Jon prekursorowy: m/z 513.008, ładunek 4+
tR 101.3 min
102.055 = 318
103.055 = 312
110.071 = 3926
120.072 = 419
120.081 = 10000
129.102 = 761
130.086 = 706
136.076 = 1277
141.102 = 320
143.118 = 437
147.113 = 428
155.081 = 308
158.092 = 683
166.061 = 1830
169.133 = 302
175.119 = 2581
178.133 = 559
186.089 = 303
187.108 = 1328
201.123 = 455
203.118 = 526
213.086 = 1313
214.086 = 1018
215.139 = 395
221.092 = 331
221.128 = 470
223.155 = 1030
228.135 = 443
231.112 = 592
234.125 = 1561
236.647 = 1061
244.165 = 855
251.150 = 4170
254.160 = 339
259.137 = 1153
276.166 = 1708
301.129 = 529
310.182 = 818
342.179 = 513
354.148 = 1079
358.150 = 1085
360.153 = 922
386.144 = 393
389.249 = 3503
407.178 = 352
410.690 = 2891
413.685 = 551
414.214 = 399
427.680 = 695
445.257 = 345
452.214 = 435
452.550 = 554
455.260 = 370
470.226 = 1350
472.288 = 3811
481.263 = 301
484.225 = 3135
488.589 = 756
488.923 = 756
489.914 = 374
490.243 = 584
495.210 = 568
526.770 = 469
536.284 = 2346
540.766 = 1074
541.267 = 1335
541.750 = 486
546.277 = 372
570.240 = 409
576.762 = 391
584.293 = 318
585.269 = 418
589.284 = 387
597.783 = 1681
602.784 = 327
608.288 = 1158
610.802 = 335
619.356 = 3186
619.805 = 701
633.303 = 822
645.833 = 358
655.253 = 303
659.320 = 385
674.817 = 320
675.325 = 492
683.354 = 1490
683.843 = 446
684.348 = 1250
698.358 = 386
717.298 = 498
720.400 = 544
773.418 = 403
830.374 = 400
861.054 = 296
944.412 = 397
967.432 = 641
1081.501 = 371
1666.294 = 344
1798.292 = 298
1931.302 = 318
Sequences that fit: no peptide assigned
Neutral mass: 2048.003 Da

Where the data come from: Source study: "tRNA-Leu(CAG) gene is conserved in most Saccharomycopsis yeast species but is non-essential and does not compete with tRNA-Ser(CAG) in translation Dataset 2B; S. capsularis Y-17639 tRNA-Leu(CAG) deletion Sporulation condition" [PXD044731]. The sample under study is from Saccharomycopsis capsularis. The study asks whether the conserved tRNA-Leu(CAG) gene in Saccharomycopsis yeasts, which translate CUG as serine, contributes to translation, particularly during sporulation. This dataset covers a tRNA-Leu(CAG) deletion strain of S. capsularis grown under sporulation conditions, analysed by shotgun proteomics to check how CUG codons are translated. The sample: strain: NRRL Y-17639; genotype: tRNA-Leu(CAG) deletion; material: cells; treatment: sporulation condition; medium: YM agar; time: 24 days at 25 °C. Proteins were subjected to digestion with trypsin. Recorded with HCD fragmentation (instrument: Q Exactive).